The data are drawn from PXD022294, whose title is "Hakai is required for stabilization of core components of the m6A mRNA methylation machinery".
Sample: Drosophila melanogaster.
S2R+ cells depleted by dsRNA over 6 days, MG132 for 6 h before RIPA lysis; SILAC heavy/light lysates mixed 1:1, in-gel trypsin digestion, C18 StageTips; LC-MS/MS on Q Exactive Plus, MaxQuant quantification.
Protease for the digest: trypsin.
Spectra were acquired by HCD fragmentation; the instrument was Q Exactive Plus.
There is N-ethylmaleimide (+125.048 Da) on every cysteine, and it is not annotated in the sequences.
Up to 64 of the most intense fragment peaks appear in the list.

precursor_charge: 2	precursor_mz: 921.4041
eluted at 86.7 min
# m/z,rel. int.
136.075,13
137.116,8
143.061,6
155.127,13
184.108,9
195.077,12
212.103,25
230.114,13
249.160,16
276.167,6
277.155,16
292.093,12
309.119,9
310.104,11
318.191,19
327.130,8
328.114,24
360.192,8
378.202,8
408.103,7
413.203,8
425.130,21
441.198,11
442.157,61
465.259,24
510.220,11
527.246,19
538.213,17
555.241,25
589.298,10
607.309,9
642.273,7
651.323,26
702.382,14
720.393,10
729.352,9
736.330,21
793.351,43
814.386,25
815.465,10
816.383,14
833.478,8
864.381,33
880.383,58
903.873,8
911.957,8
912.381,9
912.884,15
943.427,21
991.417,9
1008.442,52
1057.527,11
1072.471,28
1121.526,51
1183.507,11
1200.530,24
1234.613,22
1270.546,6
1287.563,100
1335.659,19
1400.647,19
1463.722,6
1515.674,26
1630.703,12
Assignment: NPDDISQEEYGEFYK[+8.0142]
Estimated confidence: 99%
Modifications: a heavy SILAC label on K15
Chemical formula: C75[13C]6H112N16[15N]2O31
Calculated monoisotopic mass: 1840.7883 Da
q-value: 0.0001
Protein match: Heat shock protein 83 (Hsp83, P02828)
Protein positions: 285-299
Observed mass: 1840.794 Da
Order not shown by the fragments: G11-E12
Fragment ions:
mz,ion
1287.563,y10
442.157,b4
864.381,y14++
1072.471,y8
651.323,y5
1515.674,y12
212.103,b2
814.386,y6
555.241,b5
328.114,int. PDD
465.259,y3
1200.530,y9
425.130,b4-NH3
943.427,y7
527.246,a5
1400.647,y11
318.191,y2
538.213,b5-NH3
912.884,prec-NH3++
136.075,Imm-Y
155.127,y1
1630.703,y13
195.077,b2-NH3
1183.507,y9-NH3
310.104,b3-NH3
441.198,int. PDDI
309.119,b3-H2O
184.108,a2
137.116,y1-H2O
327.130,b3
642.273,b6
1270.546,y10-NH3